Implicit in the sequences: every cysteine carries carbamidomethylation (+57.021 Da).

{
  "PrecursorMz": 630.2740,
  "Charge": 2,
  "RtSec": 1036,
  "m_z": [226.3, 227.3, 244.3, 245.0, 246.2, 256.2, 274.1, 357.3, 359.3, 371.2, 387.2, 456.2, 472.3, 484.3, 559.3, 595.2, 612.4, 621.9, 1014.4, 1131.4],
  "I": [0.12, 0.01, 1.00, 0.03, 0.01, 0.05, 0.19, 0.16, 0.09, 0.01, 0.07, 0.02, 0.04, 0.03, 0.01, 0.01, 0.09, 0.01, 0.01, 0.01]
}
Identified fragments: {"1014.4": "b8", "357.3": "y3-18"}
Putative peptide: KGCSYCEEVK
Chance of being right: 0.60
Other possibilities: something unlisted [0.40]
Measured neutral mass: 1258.533 Da

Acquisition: The sample was obtained from Bacillus subtilis subsp. subtilis NCIB 3610 = ATCC 6051 = DSM 10. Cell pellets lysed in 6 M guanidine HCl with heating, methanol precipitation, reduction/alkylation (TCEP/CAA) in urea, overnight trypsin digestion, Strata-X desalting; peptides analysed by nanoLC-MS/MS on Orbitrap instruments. Sample conditions: strain: NCIB 3610; material: pellicle biofilm cells; time: 32 h. Proteolysis: trypsin. Peptide fragmentation: HCD. The fragment scans are low resolution (about ±0.5 m/z).